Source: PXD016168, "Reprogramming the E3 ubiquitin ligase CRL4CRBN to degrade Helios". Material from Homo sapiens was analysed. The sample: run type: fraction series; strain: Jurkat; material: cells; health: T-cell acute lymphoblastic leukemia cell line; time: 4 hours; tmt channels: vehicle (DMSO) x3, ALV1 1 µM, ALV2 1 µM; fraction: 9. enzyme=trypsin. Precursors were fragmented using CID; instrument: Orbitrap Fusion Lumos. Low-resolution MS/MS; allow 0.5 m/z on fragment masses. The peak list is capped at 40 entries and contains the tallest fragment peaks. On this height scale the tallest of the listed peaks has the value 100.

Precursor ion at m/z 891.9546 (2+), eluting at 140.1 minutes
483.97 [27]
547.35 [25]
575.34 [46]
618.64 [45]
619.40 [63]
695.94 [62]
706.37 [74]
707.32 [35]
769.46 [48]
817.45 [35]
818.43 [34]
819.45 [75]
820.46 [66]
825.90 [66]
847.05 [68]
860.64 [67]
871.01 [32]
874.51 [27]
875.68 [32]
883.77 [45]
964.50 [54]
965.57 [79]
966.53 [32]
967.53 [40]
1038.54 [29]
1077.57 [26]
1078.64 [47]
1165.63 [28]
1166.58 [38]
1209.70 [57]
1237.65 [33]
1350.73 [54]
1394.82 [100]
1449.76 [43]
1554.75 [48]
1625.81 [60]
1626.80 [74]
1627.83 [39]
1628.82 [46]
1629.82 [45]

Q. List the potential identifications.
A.
* (+229.16)-C(+57.02)GQMIFAQALVC(+57.02)R | 99%

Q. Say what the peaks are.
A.
ion	m/z
b(5)	819.45
b(4)	706.37
y(8)	964.50
b(3)	575.34
b(4) isotope	707.32
y(7)	817.45
b(8)	1165.63
y(9)	1077.57
y(4) or a(3)	547.35

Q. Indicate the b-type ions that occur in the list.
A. b3, b4, b5 and b8.